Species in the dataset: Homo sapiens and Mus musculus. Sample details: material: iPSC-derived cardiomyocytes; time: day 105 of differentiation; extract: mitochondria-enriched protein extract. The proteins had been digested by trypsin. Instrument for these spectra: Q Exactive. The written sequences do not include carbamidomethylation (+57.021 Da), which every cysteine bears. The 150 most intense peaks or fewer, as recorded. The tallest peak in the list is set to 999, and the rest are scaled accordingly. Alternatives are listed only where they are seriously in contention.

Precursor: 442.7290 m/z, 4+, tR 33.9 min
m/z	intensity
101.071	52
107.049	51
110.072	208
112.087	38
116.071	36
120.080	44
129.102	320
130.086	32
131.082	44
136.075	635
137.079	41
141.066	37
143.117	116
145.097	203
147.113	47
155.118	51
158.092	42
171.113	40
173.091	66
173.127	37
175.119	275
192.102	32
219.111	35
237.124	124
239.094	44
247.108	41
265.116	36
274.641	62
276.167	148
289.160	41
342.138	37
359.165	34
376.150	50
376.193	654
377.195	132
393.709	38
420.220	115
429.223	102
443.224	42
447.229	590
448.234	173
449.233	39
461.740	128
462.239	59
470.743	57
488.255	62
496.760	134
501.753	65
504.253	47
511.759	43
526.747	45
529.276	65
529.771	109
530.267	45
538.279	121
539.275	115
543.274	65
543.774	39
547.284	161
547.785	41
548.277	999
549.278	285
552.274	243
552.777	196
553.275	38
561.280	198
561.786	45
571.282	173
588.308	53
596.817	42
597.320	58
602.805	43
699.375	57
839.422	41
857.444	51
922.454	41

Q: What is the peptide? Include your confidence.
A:
#1 AVREDKGTYTVTASNR: 99%

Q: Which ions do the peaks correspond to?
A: immonium R-NH3 = 112.09; immonium Y = 136.08; immonium Y isotope = 137.08; a2 = 143.12; int. TA-CO = 145.10; y1-NH3 = 158.09; b2 = 171.11; int. TA = 173.09; y1 = 175.12; int. TY-CO = 237.12; int. TY-H2O = 247.11; int. TY = 265.12; y5^2 = 274.64; y2 = 289.16; y3-NH3 = 359.17; y3 = 376.19; y3 isotope = 377.20; b8-H2O^2 = 420.22; b8^2 = 429.22; y4 = 447.23; y4 isotope = 448.23; y4 2nd isotope = 449.23; b9-H2O^2 = 501.75; y10-NH3^2 = 526.75; y5 = 548.28; y5 isotope = 549.28; b10-H2O^2 = 552.27; b10-H2O^2 isotope = 552.78; b10-H2O^2 2nd isotope = 553.28; b10^2 = 561.28; b10^2 isotope = 561.79; b5 = 571.28; b6 = 699.38; b8 = 857.44